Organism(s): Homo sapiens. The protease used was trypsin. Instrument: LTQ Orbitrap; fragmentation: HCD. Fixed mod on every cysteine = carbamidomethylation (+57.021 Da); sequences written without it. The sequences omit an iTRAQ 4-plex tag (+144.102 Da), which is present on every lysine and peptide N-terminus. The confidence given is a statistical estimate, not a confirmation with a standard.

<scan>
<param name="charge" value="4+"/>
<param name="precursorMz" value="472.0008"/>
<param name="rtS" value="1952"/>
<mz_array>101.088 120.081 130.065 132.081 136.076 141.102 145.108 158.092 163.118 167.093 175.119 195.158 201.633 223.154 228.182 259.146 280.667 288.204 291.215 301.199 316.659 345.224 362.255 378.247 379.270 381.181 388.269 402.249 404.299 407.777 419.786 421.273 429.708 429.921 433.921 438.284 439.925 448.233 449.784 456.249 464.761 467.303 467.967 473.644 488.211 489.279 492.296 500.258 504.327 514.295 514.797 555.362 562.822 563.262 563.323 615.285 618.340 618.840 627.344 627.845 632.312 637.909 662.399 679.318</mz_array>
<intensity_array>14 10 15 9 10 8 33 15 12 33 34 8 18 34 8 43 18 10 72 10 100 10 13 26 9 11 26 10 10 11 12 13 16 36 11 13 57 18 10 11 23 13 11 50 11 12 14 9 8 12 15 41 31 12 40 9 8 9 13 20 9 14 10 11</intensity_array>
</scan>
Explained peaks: 175.119 is y1 +R | 288.204 is y2 +I | 345.224 is y3 +G | 555.362 is y5 +PL | 464.761 is y8++ +CGR | 514.295 is y9++ +V | 562.822 is y10++ +P | 627.344 is y11++ +E | 201.633 is b2++ +TR | 259.146 is b3++ +D | 632.312 is b4 +D | 316.659 is b4++ | 381.181 is b5++ +E | 429.708 is b6++ +P | 158.092 is y1-NH3 | 456.249 is y8-NH3++ | 618.340 is y11-H2O++ | 500.258 is b3-NH3 | 615.285 is b4-NH3 | 145.108 is intact tag | 514.797 is y9++ M+1 | 563.323 is y10++ M+1 | 618.840 is y11-H2O++ M+1 | 627.845 is y11++ M+1
First choice: TRDDEPVCGRPLGIR 99%
PTMs: only the fixed ones
Chemical formula: C75[13C]3H133N26[15N]O25S
Monoisotopic mass: 1883.9758 Da
Precursor mass error: -0.9 ppm
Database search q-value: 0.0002
Protein: Adipocyte plasma membrane-associated protein (APMAP, Q9HDC9)
Protein's organism: Homo sapiens
Observed mass: 1883.974 Da
Stretches of unproven order: T1-R2, C8-R10, P11-L12